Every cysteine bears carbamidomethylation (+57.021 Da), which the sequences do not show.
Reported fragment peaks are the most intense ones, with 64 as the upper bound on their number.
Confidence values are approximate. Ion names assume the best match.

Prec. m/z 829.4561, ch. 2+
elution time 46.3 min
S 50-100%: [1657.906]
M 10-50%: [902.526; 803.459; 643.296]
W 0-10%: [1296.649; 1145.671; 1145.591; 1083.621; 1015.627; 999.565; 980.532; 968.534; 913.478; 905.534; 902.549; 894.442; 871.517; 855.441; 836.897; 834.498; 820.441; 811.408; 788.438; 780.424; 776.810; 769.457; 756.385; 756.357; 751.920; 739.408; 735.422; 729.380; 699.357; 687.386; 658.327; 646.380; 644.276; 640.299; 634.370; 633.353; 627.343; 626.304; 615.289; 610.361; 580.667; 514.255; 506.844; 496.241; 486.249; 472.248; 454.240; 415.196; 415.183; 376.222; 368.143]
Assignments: 902.53 is y8; 1015.63 is y9 +I; 514.26 is b4; 643.30 is b5 +E; 756.39 is b6 +I; 735.42 is y13-17^2; 496.24 is b4-18; 980.53 is b8-17; 820.44 is p-18^2; 1657.91 is p
Peptide call: (ac)-ETLQEILKENATVK
Confidence: 60%
Precursor neutral mass: 1656.898 Da

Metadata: The sample was prepared from Flavobacterium johnsoniae. Sample conditions: medium: CYE medium. Proteolysis: trypsin. The data come from timsTOF Pro.